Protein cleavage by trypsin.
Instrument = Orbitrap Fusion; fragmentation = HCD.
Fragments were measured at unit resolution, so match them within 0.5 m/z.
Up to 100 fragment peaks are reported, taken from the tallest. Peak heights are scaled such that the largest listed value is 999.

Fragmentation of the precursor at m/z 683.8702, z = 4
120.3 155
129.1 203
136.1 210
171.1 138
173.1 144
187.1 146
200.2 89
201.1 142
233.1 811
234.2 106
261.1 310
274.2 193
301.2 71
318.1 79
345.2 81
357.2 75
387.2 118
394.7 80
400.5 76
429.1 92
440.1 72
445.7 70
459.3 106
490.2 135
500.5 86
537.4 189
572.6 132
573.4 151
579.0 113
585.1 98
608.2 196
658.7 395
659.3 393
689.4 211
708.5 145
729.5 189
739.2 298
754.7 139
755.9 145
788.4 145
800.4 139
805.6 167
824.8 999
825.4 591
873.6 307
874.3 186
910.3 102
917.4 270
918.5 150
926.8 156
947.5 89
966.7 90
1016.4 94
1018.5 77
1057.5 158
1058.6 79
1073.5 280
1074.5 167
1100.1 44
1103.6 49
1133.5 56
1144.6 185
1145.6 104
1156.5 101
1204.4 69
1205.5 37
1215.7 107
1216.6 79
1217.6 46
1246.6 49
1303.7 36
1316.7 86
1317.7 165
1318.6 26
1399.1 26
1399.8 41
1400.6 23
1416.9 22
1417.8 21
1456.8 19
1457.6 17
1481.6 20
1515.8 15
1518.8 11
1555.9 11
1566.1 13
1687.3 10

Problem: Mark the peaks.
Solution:
- y2+ +VR, 274.2
- y4+ +SE, 490.2
- y6+ +AK, 689.4
- y6++, 345.2
- y7+ +V, 788.4
- y7++, 394.7
- y8+ +E, 917.4
- y8++, 459.3
- y9+ +V, 1016.4
- y10+ +G, 1073.5
- y10++, 537.4
- y11+ +A, 1144.6
- y12+ +A, 1215.7
- y12++, 608.2
- y13+ +T, 1316.7
- y13++, 658.7
- y14++ +V, 708.5
- y22+++, 739.2
- y25+++ +GSI, 824.8
- b2+ +LF, 261.1
- b3+ +G, 318.1
- b9+, 947.5
- b12+ +IAD, 1246.6
- b13+ +A, 1317.7
- b4-H2O+, 387.2
- b14-NH3+, 1399.8
- a2+, 233.1
- a11+, 1103.6
- y8+ iso1, 918.5
- y10+ iso1, 1074.5
- y11+ iso1, 1145.6
- y12+ iso1, 1216.6
- b13+ iso1, 1318.6
- b14-NH3+ iso1, 1400.6

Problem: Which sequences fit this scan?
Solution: LFGSIGTRDIADAVTAAGVEVAKSEVR
Reliability: firm

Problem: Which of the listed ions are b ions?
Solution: b2, b3, b9, b12 and b13.

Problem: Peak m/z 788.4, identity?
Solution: The peak at m/z 788.4 belongs to y7+, i.e. the last 7 residues (VAKSEVR), charge 1+.

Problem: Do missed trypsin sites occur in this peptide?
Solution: The peptide has 2, after R8 and K23.

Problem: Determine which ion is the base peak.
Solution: The peak at m/z 824.8 comes from y25+++, that is, the last 25 residues (GSIGTRDIADAVTAAGVEVAKSEVR), charge 3+.